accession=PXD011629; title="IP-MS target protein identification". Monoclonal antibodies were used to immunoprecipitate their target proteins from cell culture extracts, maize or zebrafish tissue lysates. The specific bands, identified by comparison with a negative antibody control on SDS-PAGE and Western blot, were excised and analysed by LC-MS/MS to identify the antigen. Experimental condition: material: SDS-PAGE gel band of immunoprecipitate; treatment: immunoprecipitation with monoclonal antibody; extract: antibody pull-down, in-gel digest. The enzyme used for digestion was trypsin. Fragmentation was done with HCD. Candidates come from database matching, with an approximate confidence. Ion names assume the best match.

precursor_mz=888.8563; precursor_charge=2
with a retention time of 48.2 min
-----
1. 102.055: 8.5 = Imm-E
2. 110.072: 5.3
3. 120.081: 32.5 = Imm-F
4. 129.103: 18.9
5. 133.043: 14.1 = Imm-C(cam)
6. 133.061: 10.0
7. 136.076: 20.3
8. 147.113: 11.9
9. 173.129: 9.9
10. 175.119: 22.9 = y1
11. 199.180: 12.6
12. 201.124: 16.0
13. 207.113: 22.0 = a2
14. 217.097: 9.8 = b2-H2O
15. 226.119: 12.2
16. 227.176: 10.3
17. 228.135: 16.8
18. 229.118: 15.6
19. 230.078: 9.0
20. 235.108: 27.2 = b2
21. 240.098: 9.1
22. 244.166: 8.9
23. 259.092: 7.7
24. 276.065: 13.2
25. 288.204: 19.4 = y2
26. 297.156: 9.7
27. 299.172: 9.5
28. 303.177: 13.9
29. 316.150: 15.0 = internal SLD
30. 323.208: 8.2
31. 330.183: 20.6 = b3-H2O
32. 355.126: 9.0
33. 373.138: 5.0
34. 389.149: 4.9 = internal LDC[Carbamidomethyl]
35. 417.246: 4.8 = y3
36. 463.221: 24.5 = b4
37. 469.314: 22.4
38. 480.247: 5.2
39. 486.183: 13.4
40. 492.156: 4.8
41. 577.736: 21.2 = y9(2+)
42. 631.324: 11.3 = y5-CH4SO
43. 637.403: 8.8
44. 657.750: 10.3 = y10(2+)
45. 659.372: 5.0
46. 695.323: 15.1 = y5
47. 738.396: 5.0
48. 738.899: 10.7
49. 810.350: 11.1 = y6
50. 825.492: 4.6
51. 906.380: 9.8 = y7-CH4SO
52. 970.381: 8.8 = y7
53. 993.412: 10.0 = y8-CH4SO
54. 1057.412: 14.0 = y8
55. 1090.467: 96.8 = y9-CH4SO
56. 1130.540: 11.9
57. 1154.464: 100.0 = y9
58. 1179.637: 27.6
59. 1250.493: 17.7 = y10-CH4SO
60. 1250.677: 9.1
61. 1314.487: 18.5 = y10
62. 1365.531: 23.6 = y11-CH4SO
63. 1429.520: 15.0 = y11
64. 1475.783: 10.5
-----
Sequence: FSLDC[Carbamidomethyl]PSC[Carbamidomethyl]DMM[Oxidation]ELR
ID confidence: 55%
Also possible: FSLDC[Carbamidomethyl]PSC[Carbamidomethyl]DM[Oxidation]MELR (confidence 45%)
Too few site-determining ions to place the modification firmly.
Protein's organism: Homo sapiens